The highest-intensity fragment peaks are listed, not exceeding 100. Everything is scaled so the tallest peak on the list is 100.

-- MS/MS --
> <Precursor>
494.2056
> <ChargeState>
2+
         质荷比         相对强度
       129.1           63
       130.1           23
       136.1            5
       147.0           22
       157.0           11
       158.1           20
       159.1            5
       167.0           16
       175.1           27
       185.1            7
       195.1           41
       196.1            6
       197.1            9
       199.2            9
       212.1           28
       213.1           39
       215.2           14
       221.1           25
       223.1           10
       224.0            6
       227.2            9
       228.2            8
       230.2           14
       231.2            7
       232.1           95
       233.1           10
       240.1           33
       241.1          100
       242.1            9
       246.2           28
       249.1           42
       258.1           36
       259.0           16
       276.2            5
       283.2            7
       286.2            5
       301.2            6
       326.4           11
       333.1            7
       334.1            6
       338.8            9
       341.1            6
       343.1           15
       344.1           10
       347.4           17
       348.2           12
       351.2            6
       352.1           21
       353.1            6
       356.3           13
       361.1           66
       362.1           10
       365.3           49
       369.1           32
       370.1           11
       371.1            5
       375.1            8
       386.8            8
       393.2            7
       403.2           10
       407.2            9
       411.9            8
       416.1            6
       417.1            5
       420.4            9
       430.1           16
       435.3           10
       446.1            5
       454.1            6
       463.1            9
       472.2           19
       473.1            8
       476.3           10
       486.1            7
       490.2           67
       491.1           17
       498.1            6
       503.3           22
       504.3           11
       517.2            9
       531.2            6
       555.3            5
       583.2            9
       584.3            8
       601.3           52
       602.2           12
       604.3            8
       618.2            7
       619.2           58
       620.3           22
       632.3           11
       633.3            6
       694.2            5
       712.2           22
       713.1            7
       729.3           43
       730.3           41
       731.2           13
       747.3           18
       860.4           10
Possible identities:
- [-17.0265]-QEQEEEGR (confidence 99%)
Matched intensity: 38%; Protein: Cytosolic acyl coenzyme A thioester hydrolase (Acot7, Q91V12); Residues: 185-192; Taxon: Mus musculus; Order not shown by the fragments: Q1-E2
Ion assignments: y1-H2O 157.0 | y1-NH3 158.1 | y1 175.1 | a2 213.1 | b2-H2O 223.1 | y2 232.1 | b2 241.1 | a3 341.1 | y3-H2O 343.1 | b3-H2O 351.2 | b3-NH3 352.1 | b3-NH3 isotope 353.1 | y3 361.1 | y3 isotope 362.1 | b3 369.1 | b3 isotope 370.1 | y4-H2O 472.2 | y4 490.2 | y4 isotope 491.1 | b4 498.1 | y5 619.2 | y5 isotope 620.3 | y6 747.3

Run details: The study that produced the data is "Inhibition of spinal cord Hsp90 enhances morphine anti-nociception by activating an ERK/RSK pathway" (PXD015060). The specimen is from Mus musculus. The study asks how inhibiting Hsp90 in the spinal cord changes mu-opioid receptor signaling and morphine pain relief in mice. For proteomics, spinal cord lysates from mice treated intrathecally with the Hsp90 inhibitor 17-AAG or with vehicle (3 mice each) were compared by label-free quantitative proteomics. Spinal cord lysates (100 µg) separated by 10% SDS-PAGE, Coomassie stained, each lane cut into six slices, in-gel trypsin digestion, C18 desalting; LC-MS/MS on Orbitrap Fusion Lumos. Data acquired on Orbitrap Fusion Lumos. Fragments were measured at unit resolution, so match them within 0.5 m/z.